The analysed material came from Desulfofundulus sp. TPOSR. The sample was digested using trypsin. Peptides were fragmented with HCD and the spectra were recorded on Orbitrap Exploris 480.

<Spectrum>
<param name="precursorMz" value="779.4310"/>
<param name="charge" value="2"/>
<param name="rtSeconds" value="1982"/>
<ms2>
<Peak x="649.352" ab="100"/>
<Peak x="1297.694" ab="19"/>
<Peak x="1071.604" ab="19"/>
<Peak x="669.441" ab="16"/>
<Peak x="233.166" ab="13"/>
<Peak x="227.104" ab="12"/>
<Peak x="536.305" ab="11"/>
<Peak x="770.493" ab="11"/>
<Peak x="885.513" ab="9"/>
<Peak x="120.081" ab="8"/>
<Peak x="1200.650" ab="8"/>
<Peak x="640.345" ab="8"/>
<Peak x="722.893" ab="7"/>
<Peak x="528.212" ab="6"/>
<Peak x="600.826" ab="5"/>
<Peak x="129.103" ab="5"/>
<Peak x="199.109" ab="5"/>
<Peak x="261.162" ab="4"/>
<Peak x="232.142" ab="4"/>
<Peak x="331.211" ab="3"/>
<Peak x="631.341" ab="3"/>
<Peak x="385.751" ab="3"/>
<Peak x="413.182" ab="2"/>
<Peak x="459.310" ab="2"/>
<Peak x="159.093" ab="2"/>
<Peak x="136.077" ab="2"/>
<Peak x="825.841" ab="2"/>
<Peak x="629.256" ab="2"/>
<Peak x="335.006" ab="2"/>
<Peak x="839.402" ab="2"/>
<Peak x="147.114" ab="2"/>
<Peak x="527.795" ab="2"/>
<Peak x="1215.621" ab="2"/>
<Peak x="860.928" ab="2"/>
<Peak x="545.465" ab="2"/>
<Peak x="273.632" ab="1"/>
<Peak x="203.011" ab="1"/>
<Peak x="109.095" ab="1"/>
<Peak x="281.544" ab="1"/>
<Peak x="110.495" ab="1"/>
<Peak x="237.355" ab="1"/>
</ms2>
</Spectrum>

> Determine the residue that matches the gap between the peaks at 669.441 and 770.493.
The spacing of 101.052 matches threonine (T), whose residue mass is 101.048.

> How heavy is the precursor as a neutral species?
By the relation M = (m/z − 1.00728) × 2, M is 1556.847 Da.

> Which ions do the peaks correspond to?
| m/z | ion |
|---|---|
| 232.142 | y2 |
| 331.211 | y3 |
| 459.310 | y4 |
| 669.441 | y6 |
| 770.493 | y7 |
| 385.751 | y7++ |
| 885.513 | y8 |
| 1071.604 | y9 |
| 536.305 | y9++ |
| 1200.650 | y10 |
| 600.826 | y10++ |
| 1297.694 | y11 |
| 649.352 | y11++ |
| 722.893 | y12++ |
| 261.162 | b2 |
| 527.795 | y9-NH3++ |
| 640.345 | y11-H2O++ |
| 233.166 | a2 |
| 199.109 | int. TP |
| 227.104 | int. PE |
| 413.182 | int. PEW |
| 528.212 | int. PEWD |
| 120.081 | immonium F |
| 159.093 | immonium W |

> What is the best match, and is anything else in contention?
LFPEWDTPIKVGR [near certain]

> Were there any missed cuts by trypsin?
1 missed: after K10.

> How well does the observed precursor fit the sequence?
With a calculated m/z of 779.4248, the error comes to +7.9 ppm.